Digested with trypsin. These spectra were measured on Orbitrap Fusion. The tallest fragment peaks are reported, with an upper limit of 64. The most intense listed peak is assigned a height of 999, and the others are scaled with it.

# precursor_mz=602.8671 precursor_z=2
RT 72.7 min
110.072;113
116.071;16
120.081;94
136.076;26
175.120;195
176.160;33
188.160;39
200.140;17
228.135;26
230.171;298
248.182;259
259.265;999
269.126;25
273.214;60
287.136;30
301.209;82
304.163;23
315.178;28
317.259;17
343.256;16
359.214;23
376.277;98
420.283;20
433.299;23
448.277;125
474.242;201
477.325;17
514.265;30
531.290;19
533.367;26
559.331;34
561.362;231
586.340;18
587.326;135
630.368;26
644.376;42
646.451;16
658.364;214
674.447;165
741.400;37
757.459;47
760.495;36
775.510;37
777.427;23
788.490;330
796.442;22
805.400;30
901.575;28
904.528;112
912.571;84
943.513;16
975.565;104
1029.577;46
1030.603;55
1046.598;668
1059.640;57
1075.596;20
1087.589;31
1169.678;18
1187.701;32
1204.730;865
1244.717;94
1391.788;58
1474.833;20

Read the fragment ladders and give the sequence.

The precursor's neutral mass is 1203.720 Da, given m/z 602.8671 and charge 2+.

y ions, from the C-terminus, starting at water plus a proton (19.018):
y1 175.120: +156.102 = R
y2 304.163: +129.043 = E
y4 531.290: +227.127 = perhaps A + R, or L/I + N, or Q + V (order unknown)
y5 644.376: +113.086 = L/I
y6 757.459: +113.083 = L/I
y7 904.528: +147.069 = F
Delta (MH+ - last y): 300.20 = A with the terminal +229.16

Take a proton (1.007) as the start and read the b series from the N-terminus:
b1 301.209: +300.202 = A with the terminal +229.16
b2 448.277: +147.068 = F
b3 561.362: +113.085 = L/I
b4 674.447: +113.085 = L/I
b5 788.490: +114.043 = N
b6 901.575: +113.085 = L/I
From the last b ion up to MH+ less water: 285.14 = perhaps E + R, or V + W (order unknown)

The spectrum matches [+229.1629]-AFLLNIER, whose calculated mass is 1203.718 Da. The steps do not tell L from I, so the letters chosen there are not shown by the ladders.

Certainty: 0.99
Peak assignments:
immonium F	120.081
y1	175.120
intact tag	230.171
a1	273.214
y2-NH3	287.136
b1	301.209
y2	304.163
a2	420.283
b2	448.277
y4-NH3	514.265
y4	531.290
a3	533.367
b3	561.362
y5	644.376
a4	646.451
b4	674.447
y6	757.459
a5	760.495
b5	788.490
b6	901.575
y7	904.528
parent	1204.730